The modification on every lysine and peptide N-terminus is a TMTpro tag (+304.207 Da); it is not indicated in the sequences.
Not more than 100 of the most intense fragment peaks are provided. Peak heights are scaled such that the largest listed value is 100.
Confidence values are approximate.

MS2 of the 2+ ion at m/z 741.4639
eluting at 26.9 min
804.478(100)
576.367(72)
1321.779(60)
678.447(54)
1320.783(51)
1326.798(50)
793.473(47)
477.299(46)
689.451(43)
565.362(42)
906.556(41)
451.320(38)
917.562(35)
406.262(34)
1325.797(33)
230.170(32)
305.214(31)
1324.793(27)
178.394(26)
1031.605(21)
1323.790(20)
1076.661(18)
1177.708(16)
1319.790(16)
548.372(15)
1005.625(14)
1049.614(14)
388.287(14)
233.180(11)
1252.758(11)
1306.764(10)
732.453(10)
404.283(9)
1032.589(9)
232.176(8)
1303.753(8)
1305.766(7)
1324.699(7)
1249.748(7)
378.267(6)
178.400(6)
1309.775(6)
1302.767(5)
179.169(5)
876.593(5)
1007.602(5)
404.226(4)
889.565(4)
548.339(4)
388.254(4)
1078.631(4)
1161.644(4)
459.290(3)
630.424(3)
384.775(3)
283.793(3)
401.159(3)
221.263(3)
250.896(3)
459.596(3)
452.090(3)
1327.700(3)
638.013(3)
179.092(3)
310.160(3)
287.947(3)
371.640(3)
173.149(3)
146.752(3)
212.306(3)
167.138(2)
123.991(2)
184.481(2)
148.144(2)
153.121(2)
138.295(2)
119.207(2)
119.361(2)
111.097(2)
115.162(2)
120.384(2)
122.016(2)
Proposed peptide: TAVIDINK, probability 0.99
Monoisotopic mass: 1480.9110 Da
Share of listed intensity explained: 54%
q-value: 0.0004
Organism: Saccharomyces cerevisiae
Precursor neutral mass: 1480.913 Da
Order not fixed by the main ion series: none
Peak labels: 305.214 [tag ion] | 378.267 [a1] | 406.262 [b1] | 451.320 [y1] | 459.290 [b2-H2O] | 477.299 [b2] | 548.339 [y2-NH3] | 548.372 [a3] | 565.362 [y2] | 576.367 [b3] | 678.447 [y3] | 689.451 [b4] | 732.453 [precursor-H2O 2+] | 793.473 [y4] | 804.478 [b5] | 889.565 [a6] | 906.556 [y5] | 917.562 [b6] | 1005.625 [y6] | 1031.605 [b7] | 1076.661 [y7]

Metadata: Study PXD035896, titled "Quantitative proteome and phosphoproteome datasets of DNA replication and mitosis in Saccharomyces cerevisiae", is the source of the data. The specimen is from Saccharomyces cerevisiae. Experimental condition: strain: W303; material: cells; genotype: wild type; medium: YEPD (yeast extract, peptone, glucose); method: TMT isobaric labelling. Digested with trypsin. How were the ions fragmented? By HCD.